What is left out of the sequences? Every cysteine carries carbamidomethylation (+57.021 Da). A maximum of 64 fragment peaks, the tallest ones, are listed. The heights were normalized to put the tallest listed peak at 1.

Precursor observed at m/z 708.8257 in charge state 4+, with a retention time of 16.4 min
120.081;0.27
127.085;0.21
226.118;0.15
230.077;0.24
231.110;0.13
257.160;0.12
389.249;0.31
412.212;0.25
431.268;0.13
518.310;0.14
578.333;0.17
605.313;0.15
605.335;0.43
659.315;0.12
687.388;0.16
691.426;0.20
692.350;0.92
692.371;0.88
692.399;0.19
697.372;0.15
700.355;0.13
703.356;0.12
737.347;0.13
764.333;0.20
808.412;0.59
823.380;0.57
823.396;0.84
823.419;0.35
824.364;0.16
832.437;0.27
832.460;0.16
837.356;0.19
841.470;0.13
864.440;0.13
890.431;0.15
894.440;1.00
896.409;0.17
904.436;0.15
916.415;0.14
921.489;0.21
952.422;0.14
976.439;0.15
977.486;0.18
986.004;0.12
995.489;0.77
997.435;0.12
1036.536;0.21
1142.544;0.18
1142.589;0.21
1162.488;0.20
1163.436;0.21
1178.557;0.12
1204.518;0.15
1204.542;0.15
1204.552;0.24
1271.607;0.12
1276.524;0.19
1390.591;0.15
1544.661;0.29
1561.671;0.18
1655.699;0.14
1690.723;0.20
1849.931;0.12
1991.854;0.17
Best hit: NDSNSSTDRDALNKEFSQMSSELTR, probability 90%
Modifications: none
Elemental formula: C112H182N36O48S
Calculated mass: 2831.2628 Da
Mass error: +3.8 ppm
Bonds covered: 9 of 24
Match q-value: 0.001
Order taken from the database: N1-D2, S3-A11, K14-E15, F16-Q18, S21-E22, L23-R25
Peak assignments: Imm-F (120.081) | b2 (230.077) | y3 (389.249) | y5 (605.335) | y6 (692.350) | y7 (823.396) | b15++ (824.364) | b11 (1163.436) | b12 (1276.524) | b13 (1390.591) | b18-H2O (1991.854)

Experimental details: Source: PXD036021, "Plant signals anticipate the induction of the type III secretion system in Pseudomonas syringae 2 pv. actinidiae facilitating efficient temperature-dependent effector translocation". Organism(s): Pseudomonas syringae. Experimental condition: material: culture supernatant (secretome); medium: hrp-inducing minimal medium (HIM). Protein digestion was performed with trypsin. These spectra were measured on TripleTOF 5600.